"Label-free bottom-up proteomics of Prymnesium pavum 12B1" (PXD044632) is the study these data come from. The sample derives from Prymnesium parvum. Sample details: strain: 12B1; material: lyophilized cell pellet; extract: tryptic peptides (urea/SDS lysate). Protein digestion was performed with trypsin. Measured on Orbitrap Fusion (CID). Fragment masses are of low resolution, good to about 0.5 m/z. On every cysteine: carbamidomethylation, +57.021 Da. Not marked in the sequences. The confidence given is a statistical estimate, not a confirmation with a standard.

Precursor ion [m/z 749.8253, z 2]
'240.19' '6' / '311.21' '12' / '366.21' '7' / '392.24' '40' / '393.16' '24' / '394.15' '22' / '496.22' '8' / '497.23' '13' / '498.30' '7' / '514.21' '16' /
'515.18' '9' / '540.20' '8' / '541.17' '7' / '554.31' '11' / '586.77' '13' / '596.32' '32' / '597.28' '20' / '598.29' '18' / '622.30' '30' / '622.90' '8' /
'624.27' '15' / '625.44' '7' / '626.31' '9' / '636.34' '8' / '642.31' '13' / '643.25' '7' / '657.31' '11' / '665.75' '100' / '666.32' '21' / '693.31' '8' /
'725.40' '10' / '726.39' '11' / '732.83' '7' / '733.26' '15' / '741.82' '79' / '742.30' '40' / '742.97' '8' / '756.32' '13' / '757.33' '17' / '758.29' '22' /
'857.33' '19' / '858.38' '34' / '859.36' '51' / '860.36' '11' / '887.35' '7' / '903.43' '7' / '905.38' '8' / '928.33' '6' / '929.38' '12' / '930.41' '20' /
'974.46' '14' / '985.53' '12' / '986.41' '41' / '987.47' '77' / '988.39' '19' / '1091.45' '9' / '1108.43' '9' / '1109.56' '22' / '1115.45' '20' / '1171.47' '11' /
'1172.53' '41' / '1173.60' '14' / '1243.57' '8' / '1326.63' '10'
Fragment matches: b3-H2O = 240.19; b4-H2O = 311.21; y3 = 392.24; b6-H2O = 496.22; b6-NH3 = 497.23; b6 = 514.21; b7-NH3 = 554.31; y5 = 596.32; b8-H2O = 624.27; b8 = 642.31; b8 isotope = 643.25; b9-H2O = 725.40; b9-NH3 = 726.39; y6 = 756.32; y7 = 857.33; b10 = 903.43; y8 = 928.33; y9 = 985.53
Putative IDs:
- GISAGQGATCGFGCR	high, 90%
Modified residues: only the fixed ones
Calculated monoisotopic mass: 1497.6453 Da
Precursor mass error: -6.2 ppm
Intensity explained: 21%
Protein match: Large ribosomal subunit protein uL15/eL18 domain-containing protein (AB1Y20_007127, A0AB34J2S0)
Residues: 77-91
Protein's organism: Prymnesium parvum
Observed mass: 1497.636 Da